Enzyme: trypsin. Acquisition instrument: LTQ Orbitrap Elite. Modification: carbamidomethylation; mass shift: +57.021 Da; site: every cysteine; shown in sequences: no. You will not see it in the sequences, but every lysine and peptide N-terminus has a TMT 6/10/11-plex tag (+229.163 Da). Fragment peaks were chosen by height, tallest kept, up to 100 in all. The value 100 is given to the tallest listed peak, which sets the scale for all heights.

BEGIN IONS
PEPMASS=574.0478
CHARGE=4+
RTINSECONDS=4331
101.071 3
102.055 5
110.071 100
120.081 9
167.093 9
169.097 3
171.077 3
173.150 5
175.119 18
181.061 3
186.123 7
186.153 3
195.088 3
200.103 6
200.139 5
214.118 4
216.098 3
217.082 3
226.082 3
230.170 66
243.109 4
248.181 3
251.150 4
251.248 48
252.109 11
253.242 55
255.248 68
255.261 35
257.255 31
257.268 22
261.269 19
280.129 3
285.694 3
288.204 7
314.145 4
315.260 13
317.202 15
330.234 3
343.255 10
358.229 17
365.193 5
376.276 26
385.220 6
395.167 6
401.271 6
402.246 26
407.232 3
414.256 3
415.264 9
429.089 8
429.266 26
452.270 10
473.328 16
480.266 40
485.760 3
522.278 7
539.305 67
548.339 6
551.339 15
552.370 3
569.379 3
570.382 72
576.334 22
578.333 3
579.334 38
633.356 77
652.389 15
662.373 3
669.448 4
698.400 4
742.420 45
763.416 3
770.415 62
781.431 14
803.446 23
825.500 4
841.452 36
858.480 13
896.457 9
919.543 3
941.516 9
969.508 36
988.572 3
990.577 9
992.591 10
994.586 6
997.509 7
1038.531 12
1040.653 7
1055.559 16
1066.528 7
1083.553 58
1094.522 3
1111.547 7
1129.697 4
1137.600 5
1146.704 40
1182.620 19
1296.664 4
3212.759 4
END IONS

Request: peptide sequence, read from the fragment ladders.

Precursor: m/z 574.0478; charge: 4+; neutral mass: 2292.162 Da.

For the y series, read from the C-terminus and start from water plus a proton (19.018):
y1 175.119: +156.101 = R
y2 288.204: +113.085 = L/I
y3 402.246: +114.042 = N
y4 539.305: +137.059 = H
y5 652.389: +113.084 = L/I
y6 781.431: +129.042 = E
y7 896.457: +115.026 = D
y8 997.509: +101.052 = T
y9 1111.547: +114.038 = N
End of the y ladder to MH+: 1181.62 = a gap, not read here

b ladder (N-terminus first), start = proton (1.007):
b1 358.229: +357.222 = Q with the terminal +229.16
b2 429.266: +71.037 = A
b3 576.334: +147.068 = F
b4 633.356: +57.022 = G
b5 770.415: +137.059 = H
b6 841.452: +71.037 = A
b7 969.508: +128.056 = Q
b8 1083.553: +114.045 = N
b9 1182.620: +99.067 = V
b10 1296.664: +114.044 = N

The peptide QAFGHAQNVNTDEIHNLR is the match, with a theoretical mass of 2292.156 Da. The masses do not tell L from I, so that choice is not read from the ladders.

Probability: 0.99
Ion assignments: y1 +R at 175.119; y2 +L at 288.204; y3 +N at 402.246; y4 +H at 539.305; y5 +I at 652.389; y6 +E at 781.431; y7 +D at 896.457; y8 +T at 997.509; y9 +N at 1111.547; b1 +Q at 358.229; b2 +A at 429.266; b3 +F at 576.334; b4 +G at 633.356; b5 +H at 770.415; b6 +A at 841.452; b7 +Q at 969.508; b8 +N at 1083.553; b9 +V at 1182.620; b10 +N at 1296.664; y3-NH3 at 385.220; y4-NH3 at 522.278; y6-H2O at 763.416; y9-NH3 at 1094.522; b8-NH3 at 1066.528; a1 at 330.234; a2 at 401.271; a3 at 548.339; a5 at 742.420; a7 at 941.516; a8 at 1055.559; int. GH-CO at 167.093; int. NV-CO at 186.123; int. GH at 195.088; int. AQ at 200.103; int. NV at 214.118; int. NT at 216.098; int. TD at 217.082; int. QN at 243.109; int. IH at 251.150; int. HN at 252.109; int. AQN at 314.145; int. IHN at 365.193; immonium Q at 101.071; immonium E at 102.055; immonium H at 110.071; immonium F at 120.081; cleaved tag at 230.170